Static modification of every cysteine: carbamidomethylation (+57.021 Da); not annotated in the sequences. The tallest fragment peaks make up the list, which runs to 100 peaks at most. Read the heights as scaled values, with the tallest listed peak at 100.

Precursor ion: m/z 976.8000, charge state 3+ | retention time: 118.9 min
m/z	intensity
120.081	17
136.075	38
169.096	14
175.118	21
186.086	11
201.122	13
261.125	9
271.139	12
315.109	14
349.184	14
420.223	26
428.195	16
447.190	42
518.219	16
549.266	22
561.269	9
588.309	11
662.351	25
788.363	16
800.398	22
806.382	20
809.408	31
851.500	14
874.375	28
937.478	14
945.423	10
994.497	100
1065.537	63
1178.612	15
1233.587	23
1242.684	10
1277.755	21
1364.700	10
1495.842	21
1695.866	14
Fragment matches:
y1+ +R	175.118
y3+ +SS	349.184
y4+ +A	420.223
y5+ +E	549.266
y6+ +I	662.351
y7+ +F	809.408
y8+ +Q	937.478
y9+ +G	994.497
y10+ +A	1065.537
y11+ +L	1178.612
y13+ +DA	1364.700
y16+ +PAY	1695.866
b2+ +GQ	186.086
b8+	806.382
b12+	1233.587
b8-H2O+	788.363
internal PA	169.096
internal PGCL	428.195
internal PAYD	447.190
imm F	120.081
imm Y	136.075
Putative peptide: GQGVYLGMPGCLPAYDALAGQFIEASSR (99%)
PTMs: only the fixed ones
Formula: C129H198N34O40S2
Calculated mass: 2927.3946 Da
Share of listed intensity explained: 72%
Precursor neutral mass: 2927.378 Da

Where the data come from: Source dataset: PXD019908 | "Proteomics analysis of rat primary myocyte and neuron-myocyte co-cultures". Source organism: Rattus norvegicus. Conditions of this sample: material: neonatal cardiomyocyte and sympathetic neuron co-culture cells; treatment: co-culture with sympathetic stellate neurons. enzyme=trypsin. Spectra were acquired on Q Exactive.